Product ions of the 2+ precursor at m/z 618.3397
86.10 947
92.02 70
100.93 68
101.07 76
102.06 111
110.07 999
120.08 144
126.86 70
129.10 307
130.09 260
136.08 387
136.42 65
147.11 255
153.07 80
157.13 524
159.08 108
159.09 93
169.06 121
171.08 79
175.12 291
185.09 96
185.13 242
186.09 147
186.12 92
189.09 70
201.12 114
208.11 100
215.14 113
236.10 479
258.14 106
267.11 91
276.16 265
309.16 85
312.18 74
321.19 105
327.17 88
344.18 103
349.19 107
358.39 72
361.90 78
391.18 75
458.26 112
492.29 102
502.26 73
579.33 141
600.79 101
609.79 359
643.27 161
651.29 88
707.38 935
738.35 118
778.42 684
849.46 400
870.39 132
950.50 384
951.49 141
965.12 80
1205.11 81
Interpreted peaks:
mz,ion
175.12,y1
492.29,y4
579.33,y5
707.38,y7
778.42,y8
849.46,y9
950.50,y10
185.13,b2
458.26,b5
157.13,a2
159.08,internal AS
215.14,internal LT
86.10,L/I immonium
120.08,F immonium
Proposed peptides:
* ALTTAAGASFVAR [99%]
Chemical formula: C54H90N16O17; Cleavages seen: 8 of 12; Order not fixed by the main ion series: A1-L2, G7-A8, F10-A12

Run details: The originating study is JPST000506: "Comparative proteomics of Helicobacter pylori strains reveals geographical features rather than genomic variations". Experimental condition: organism: Helicobacter pylori. Proteolysis: trypsin.